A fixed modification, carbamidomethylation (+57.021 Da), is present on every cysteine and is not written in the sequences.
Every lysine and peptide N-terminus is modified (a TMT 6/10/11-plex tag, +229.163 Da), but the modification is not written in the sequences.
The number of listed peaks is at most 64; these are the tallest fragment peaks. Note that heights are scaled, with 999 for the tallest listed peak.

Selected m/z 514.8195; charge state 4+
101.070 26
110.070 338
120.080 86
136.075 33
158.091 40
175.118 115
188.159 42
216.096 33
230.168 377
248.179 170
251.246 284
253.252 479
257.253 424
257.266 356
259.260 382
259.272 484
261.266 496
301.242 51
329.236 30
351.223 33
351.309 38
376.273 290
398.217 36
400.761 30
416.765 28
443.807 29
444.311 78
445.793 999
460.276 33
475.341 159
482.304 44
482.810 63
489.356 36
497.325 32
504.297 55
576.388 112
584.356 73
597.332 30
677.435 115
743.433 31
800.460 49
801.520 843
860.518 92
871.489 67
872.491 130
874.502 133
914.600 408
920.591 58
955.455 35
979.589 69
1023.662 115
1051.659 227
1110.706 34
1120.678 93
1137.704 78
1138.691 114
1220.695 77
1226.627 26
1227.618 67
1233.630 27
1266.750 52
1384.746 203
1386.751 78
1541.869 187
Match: VKDIHSQLTTVK
How sure: very strong, 99%
Competing matches: none
Molecular formula: C84[13C]12H165N20[15N]3O25; Monoisotopic mass: 2055.2661 Da; Intensity explained: 34%; Cleavages seen: 10 of 11; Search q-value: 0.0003; Protein match: CDK5 regulatory subunit-associated protein 3 (MGAL_10B062209, A0A8B6FUI6); Position in protein: 418-429; Species: Mytilus galloprovincialis; Precursor neutral mass: 2055.249 Da; Order taken from the database: K2-D3
Fragment ions: immonium Q (101.070), immonium H (110.070), cleaved tag (230.168), a1+ (301.242), b1+ (329.236), b5+++ (351.223), y1+ (376.273), y2+ (475.341), y3+ (576.388), y4+ (677.435), b3+ (801.520), b4+ (914.600), a5+ (1023.662), b5+ (1051.659), b6-H2O+ (1120.678), b6+ (1138.691), b7+ (1266.750)

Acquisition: Sample source (organism): Mytilus galloprovincialis. Sample conditions: material: oocytes; multiplexed conditions: seawater control, DMSO 1.5 M, ethylene glycol 1.5 M, each cryoprotectant with flash freezing or monitored slow freezing; fraction: 7. Digestion enzyme: trypsin. Measurements were performed with LTQ Orbitrap Elite as the instrument.